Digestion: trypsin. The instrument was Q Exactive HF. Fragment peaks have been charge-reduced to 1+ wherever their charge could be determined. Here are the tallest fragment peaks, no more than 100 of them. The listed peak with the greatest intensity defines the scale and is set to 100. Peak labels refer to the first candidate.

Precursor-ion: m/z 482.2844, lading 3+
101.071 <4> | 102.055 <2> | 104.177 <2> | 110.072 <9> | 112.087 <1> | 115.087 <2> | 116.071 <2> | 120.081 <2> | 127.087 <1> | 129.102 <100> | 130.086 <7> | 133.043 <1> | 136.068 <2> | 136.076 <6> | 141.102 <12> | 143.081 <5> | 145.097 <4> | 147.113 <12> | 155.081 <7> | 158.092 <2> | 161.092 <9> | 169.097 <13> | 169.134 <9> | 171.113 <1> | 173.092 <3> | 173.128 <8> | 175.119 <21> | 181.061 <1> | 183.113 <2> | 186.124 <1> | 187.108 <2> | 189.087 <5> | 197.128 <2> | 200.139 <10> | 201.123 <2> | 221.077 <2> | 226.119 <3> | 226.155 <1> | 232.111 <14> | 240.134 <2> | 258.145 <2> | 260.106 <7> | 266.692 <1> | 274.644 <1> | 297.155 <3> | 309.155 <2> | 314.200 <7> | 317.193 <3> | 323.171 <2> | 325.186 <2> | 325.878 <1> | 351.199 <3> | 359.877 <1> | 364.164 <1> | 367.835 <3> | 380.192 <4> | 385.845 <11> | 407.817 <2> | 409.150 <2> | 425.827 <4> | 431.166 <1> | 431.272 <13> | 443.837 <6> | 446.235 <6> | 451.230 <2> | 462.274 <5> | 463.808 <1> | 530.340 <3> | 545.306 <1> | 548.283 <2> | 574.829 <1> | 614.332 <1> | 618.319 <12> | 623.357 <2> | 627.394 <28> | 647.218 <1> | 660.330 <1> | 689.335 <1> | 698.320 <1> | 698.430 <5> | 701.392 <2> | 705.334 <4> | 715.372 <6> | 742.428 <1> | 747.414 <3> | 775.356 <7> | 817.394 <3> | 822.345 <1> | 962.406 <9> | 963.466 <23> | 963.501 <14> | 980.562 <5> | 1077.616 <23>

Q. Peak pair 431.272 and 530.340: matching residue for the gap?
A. Taking the difference yields 99.068, in agreement with valine (V), residue mass 99.068.

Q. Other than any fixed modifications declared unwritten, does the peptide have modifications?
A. No modifications to list.

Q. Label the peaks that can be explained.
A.
y1 +R 175.119
y4 +AGK 431.272
y5 +V 530.340
y6 +P 627.394
y6^2 314.200
y7 +A 698.430
y10^2 +PGA 462.274
y11 +G 980.562
y12 +P 1077.616
y13^2 +A 574.829
y14^2 +P 623.357
b2 +AK 200.139
b9 747.414
y1-NH3 158.092
b2-NH3 183.113
b4-NH3 351.199
int(APG) 226.119
int(AAP) 240.134
int(PGAA) 297.155
int(PGPG) 309.155
int(PAPG) 323.171
int(PVAG) 325.186
int(PGPGA) 380.192
int(PGPGAA) 451.230
immonium R-NH3 112.087

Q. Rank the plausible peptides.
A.
1. AKPAPGPGAAPVAGKR [near certain, 99%]

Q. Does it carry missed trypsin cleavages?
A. Total missed: 1 (after K15).